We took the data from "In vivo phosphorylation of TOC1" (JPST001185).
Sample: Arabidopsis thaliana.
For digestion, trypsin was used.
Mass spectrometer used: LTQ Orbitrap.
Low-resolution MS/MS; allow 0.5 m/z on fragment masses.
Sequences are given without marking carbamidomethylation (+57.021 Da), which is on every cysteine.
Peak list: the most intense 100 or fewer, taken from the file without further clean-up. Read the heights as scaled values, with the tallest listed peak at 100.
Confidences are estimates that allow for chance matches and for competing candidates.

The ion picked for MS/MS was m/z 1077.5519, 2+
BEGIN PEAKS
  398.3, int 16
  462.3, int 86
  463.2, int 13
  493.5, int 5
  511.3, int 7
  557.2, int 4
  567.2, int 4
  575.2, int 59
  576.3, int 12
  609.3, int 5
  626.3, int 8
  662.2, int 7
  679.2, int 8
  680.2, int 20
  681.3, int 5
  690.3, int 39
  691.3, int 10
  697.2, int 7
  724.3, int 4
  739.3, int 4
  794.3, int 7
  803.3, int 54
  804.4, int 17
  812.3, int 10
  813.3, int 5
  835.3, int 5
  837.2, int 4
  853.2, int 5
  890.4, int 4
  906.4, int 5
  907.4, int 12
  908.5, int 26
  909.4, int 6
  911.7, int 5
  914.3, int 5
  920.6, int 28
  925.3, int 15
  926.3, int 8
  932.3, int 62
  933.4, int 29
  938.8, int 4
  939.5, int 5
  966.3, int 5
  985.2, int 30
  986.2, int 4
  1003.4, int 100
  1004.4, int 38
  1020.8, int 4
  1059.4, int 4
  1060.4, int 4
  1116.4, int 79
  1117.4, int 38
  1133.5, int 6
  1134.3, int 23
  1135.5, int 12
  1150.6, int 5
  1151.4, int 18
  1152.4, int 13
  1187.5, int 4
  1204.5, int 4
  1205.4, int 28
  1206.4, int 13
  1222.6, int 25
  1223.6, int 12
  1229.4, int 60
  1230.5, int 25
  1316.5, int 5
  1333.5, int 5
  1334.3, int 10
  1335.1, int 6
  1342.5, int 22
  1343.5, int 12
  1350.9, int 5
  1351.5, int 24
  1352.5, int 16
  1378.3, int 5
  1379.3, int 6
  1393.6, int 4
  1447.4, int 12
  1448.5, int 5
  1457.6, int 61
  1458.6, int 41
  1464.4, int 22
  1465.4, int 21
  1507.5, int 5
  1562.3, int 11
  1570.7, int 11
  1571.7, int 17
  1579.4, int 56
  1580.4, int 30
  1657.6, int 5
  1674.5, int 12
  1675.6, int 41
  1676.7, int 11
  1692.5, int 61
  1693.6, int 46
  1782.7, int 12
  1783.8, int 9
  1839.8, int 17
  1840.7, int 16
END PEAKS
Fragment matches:
y9 1003.4
y4 462.3
y10 1116.4
y8 932.3
y13 1457.6
b16 1692.5
y11 1229.4
y5 575.2
y7 803.3
b16 M+1 1693.6
y13 M+1 1458.6
y6 690.3
y9 M+1 1004.4
y10 M+1 1117.4
y8 M+1 933.4
b12-17 1205.4
y17^2 920.6
b9-17 908.5
b12 1222.6
y11 M+1 1230.5
b13 1351.5
b11-17 1134.3
y12 1342.5
b14 1464.4
b14 M+1 1465.4
b7-17 680.2
b11 1151.4
y17 1839.8
y7 M+1 804.4
y17 M+1 1840.7
b13 M+1 1352.5
b9 925.3
b12-17 M+1 1206.4
y4 M+1 463.2
b11 M+1 1152.4
b12 M+1 1223.6
y16 1782.7
b11-17 M+1 1135.5
y5 M+1 576.3
b9-18 907.4
y12 M+1 1343.5
y14 1570.7
b8 812.3
y6 M+1 691.3
y16 M+1 1783.8
b7-18 679.2
b9 M+1 926.3
b7 697.2
b8-18 794.3
b11-18 1133.5
b9-17 M+1 909.4
b13-18 1333.5
b7-17 M+1 681.3
b8 M+1 813.3
y8-18 914.3
b12-18 1204.5
y5-18 557.2
b6-17 567.2
First choice: NAEGPDIDIILAEIDLPM[+15.9949]AK, firm
Modified residues: oxidation on M18
Molecular formula: C94H156N22O33S
Calculated mass: 2153.0926 Da
Error: -1.5 ppm
Backbone bonds with an ion: 13 of 19
Specificity: one end was not made by the enzyme
Order not shown by the fragments: N1-E3, P5-D6, P17-K20